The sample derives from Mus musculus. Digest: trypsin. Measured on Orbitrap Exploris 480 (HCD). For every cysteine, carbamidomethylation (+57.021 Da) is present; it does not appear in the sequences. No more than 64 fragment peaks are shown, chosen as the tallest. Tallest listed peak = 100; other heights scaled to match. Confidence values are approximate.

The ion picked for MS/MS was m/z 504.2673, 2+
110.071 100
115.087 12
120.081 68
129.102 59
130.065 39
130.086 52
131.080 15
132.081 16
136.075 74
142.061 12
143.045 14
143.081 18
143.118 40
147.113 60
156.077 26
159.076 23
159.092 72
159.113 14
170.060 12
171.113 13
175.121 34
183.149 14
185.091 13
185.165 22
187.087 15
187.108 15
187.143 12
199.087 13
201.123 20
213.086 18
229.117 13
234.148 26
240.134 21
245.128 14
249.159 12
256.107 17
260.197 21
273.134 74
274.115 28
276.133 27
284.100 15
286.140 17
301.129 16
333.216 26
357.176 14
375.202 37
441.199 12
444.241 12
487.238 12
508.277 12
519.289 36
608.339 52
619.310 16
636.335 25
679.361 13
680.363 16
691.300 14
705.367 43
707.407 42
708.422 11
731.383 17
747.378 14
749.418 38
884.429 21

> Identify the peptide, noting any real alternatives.
NWVFQVSK (99%)

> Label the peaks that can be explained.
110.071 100 unassigned
115.087 12 unassigned
120.081 68 imm F
129.102 59 y1-H2O+
130.065 39 unassigned
130.086 52 y1-NH3+
131.080 15 unassigned
132.081 16 unassigned
136.075 74 unassigned
142.061 12 unassigned
143.045 14 unassigned
143.081 18 unassigned
143.118 40 unassigned
147.113 60 y1+
156.077 26 unassigned
159.076 23 unassigned
159.092 72 imm W
159.113 14 unassigned
170.060 12 unassigned
171.113 13 unassigned
175.121 34 unassigned
183.149 14 unassigned
185.091 13 unassigned
185.165 22 unassigned
187.087 15 unassigned
187.108 15 unassigned
187.143 12 unassigned
199.087 13 unassigned
201.123 20 unassigned
213.086 18 unassigned
229.117 13 unassigned
234.148 26 y2+
240.134 21 unassigned
245.128 14 unassigned
249.159 12 unassigned
256.107 17 unassigned
260.197 21 unassigned
273.134 74 a2+
274.115 28 unassigned
276.133 27 unassigned
284.100 15 b2-NH3+
286.140 17 unassigned
301.129 16 b2+
333.216 26 y3+
357.176 14 unassigned
375.202 37 internal VFQ
441.199 12 unassigned
444.241 12 y4-NH3+
487.238 12 unassigned
508.277 12 unassigned
519.289 36 unassigned
608.339 52 y5+
619.310 16 unassigned
636.335 25 unassigned
679.361 13 unassigned
680.363 16 unassigned
691.300 14 unassigned
705.367 43 unassigned
707.407 42 y6+
708.422 11 unassigned
731.383 17 unassigned
747.378 14 unassigned
749.418 38 unassigned
884.429 21 unassigned

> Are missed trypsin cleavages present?
Missed sites: 0.

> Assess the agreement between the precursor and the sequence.
Since the calculated m/z is 504.2691, the error works out to -3.5 ppm.

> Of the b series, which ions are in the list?
b2.

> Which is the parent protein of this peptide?
E3 ubiquitin-protein ligase HECTD1 (Hectd1, Q69ZR2), residues 1170 to 1177.